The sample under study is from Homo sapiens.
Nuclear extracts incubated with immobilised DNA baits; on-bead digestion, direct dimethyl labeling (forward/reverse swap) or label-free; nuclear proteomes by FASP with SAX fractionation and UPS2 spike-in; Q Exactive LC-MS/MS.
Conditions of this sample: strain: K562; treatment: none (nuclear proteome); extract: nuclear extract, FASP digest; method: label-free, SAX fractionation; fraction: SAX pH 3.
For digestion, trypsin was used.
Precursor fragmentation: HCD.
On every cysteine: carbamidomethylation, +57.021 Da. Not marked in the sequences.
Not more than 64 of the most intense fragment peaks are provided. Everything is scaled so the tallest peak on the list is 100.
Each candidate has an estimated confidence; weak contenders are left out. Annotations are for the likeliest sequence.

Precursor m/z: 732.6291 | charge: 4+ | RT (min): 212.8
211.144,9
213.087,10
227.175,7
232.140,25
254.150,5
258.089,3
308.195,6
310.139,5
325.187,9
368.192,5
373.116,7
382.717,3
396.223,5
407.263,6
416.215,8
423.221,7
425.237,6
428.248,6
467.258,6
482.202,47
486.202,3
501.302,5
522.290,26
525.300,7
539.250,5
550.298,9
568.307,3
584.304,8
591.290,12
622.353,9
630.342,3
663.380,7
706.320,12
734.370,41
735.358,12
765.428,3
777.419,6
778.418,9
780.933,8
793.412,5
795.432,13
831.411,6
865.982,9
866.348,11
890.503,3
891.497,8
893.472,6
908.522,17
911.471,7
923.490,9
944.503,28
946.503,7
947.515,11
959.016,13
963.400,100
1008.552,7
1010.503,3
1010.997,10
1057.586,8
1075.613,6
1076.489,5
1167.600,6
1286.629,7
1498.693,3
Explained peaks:
LP internal 211.144
DP internal 213.087
b2 227.175
y2 232.140
PC internal 258.089
LPP internal 308.195
PDP internal 310.139
PCD internal 373.116
PPIV internal 407.263
PDPL internal 423.221
PIVD internal 425.237
y8(2+) 482.202
IPCD internal 486.202
PPIVD internal 522.290
y5 591.290
y6 706.320
b9-H2O 777.419
b9-NH3 778.418
b9 795.432
y7 866.348
b10-H2O 890.503
b10-NH3 891.497
b10 908.522
y8 963.400
y18(2+) 1010.503
y9 1076.489
y21(2+) 1167.600
y11 1286.629
y13 1498.693
Call: LIAGPAANSLPPIVDPDPLIPCDLMDGR
Match confidence: strong, 90%
Could also be: none found
Mods: only the fixed ones
Formula: C129H211N33O40S2
Theoretical neutral mass: 2926.4933 Da
Precursor error: -2.0 ppm
Intensity explained: 56%
Source protein: Histone acetyltransferase p300 (EP300, Q09472)
Position in protein: 1600-1627
Species: Homo sapiens
Residues whose order the peaks leave open: A3-A7, N8-S9, P11-D15, P16-D17, P18-L19, L24-D26, G27-R28